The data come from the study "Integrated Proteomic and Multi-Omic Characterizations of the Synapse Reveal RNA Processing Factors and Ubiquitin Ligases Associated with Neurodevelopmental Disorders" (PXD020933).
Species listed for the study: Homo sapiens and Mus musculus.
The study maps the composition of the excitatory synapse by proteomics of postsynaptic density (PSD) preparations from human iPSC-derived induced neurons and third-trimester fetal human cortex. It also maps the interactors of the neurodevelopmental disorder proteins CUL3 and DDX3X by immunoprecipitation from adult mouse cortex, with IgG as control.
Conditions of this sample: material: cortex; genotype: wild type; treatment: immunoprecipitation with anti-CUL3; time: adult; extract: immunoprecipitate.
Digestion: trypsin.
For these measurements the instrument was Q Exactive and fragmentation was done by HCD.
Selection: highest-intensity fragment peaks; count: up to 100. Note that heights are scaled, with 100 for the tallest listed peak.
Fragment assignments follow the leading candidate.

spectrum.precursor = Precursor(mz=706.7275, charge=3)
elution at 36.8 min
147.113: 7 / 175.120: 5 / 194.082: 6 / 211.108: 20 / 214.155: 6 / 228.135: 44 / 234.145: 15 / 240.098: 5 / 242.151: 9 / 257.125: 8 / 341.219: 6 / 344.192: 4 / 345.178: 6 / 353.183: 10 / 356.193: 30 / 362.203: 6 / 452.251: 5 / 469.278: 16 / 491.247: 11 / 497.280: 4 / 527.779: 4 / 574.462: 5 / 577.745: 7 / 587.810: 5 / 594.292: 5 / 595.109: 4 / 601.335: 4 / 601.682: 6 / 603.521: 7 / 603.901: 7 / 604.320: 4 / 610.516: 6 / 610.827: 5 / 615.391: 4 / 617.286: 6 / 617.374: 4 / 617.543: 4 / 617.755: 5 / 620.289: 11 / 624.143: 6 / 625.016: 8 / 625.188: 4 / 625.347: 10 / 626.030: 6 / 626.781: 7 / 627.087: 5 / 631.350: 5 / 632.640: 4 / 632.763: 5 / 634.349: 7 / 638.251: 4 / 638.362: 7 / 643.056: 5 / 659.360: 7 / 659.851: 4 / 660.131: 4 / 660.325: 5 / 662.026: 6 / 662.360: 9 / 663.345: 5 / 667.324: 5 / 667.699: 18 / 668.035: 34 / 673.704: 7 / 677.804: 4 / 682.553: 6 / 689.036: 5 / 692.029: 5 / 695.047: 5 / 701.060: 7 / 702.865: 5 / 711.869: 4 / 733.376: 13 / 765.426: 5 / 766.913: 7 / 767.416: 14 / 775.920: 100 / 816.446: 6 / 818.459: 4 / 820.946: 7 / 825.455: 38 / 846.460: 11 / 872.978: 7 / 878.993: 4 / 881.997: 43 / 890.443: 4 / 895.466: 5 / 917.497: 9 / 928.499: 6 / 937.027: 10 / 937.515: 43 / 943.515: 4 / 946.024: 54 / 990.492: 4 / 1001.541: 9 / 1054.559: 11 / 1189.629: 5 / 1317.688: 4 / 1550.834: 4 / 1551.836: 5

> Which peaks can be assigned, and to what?
- y(1), 147.113
- b(2)-NH3, 211.108
- QL-CO internal, 214.155
- b(2), 228.135
- y(2), 234.145
- QL internal, 242.151
- QQ internal, 257.125
- QLV internal, 341.219
- y(3)-H2O, 344.192
- y(3)-NH3, 345.178
- b(3), 356.193
- y(3), 362.203
- b(4)-NH3, 452.251
- b(4), 469.278
- y(4), 491.247
- y(9)^2+, 527.779
- y(5), 620.289
- y(11)^2+, 663.345
- y(17)^3+, 673.704
- prec-NH3^3+, 701.060
- y(6), 733.376
- y(13)-H2O^2+, 766.913
- y(13)^2+, 775.920
- y(14)-H2O^2+, 816.446
- y(14)^2+, 825.455
- y(7), 846.460
- b(15)^2+, 878.993
- y(15)^2+, 881.997
- y(8), 917.497
- y(16)-H2O^2+, 937.027
- y(16)-NH3^2+, 937.515
- y(16)^2+, 946.024
- y(17)-NH3^2+, 1001.541
- y(9), 1054.559
- y(13), 1550.834
- y(13) 13C, 1551.836

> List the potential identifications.
1. VQQLVPKRDHALLEEQSK, firm